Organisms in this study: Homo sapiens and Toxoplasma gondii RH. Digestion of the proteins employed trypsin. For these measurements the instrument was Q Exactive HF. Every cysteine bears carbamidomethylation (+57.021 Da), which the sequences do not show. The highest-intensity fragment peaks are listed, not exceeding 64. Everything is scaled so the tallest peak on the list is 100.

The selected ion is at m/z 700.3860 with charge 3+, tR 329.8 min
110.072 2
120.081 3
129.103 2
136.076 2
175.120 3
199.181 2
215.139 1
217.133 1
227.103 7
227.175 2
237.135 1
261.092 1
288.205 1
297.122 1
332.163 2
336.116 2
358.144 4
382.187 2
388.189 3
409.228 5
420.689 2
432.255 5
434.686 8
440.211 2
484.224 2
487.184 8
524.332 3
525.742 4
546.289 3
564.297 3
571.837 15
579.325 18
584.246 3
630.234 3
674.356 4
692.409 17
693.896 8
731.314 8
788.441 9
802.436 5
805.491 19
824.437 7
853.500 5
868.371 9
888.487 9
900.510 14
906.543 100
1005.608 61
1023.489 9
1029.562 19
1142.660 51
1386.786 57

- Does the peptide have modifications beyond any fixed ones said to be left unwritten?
  Nope.

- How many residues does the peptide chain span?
  18 amino acid residues.

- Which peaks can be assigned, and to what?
  y8	906.543
y9	1005.608
y12	1386.786
y10	1142.660
y7	805.491
y5	579.325
y6	692.409
y10^2+	571.837
y12^2+	693.896
internal-PEME	487.184
internal-PE	227.103
y4	432.255
internal-PEM	358.144
y1	175.120
immonium F	120.081
internal-PFH	382.187
immonium H	110.072
a2	199.181
b2	227.175
y2	288.205
internal-HV	237.135
internal-EM	261.092
internal-TL	215.139

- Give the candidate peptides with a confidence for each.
  LLPEMEPFHVTLLFGSLR
Reliability: 99%

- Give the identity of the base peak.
  What appears at m/z 906.543 is y8, namely the last 8 residues (TLLFGSLR), charge 1+.

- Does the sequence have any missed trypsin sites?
  The peptide contains none.